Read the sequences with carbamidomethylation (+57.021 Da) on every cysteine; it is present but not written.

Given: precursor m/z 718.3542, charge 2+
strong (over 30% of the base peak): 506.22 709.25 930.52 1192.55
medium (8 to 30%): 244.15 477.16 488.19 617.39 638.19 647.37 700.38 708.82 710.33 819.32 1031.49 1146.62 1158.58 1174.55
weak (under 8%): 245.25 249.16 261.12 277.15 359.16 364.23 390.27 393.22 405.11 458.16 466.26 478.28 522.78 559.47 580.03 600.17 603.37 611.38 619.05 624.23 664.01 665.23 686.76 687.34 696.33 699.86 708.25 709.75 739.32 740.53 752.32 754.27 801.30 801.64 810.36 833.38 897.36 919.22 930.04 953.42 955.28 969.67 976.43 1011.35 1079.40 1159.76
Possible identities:
#1 AAFDTPDTPYLPK (0.99)
Elemental formula: C67H98N14O21
Theoretical neutral mass: 1434.7031 Da
Share of listed intensity explained: 61%
Bond coverage: 8 of 12
Species: Prymnesium parvum
Stretches of unproven order: D7-T8, P9-Y10, P12-K13
What each peak is:
244.15: y2
405.11: b4
488.19: b5-18
506.22: b5
603.37: b6
617.39: y5
647.37: y11^2+
700.38: y6-18 or b7-18
709.25: precursor-18^2+
801.30: b8-18
819.32: b8
833.38: y7
930.52: y8
1031.49: y9
1079.40: b10
1146.62: y10
1174.55: b11-18
1192.55: b11

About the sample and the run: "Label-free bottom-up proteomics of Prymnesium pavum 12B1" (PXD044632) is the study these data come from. Sample organism: Prymnesium parvum. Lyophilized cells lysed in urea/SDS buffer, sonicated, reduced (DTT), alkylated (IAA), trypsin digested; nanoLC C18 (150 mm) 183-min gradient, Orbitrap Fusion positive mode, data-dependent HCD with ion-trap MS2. Conditions of this sample: strain: 12B1; material: lyophilized cell pellet; extract: tryptic peptides (urea/SDS lysate). Proteins were cut into peptides with trypsin. Peptides were fragmented with CID and the spectra were recorded on Orbitrap Fusion. Fragments were measured at unit resolution, so match them within 0.5 m/z.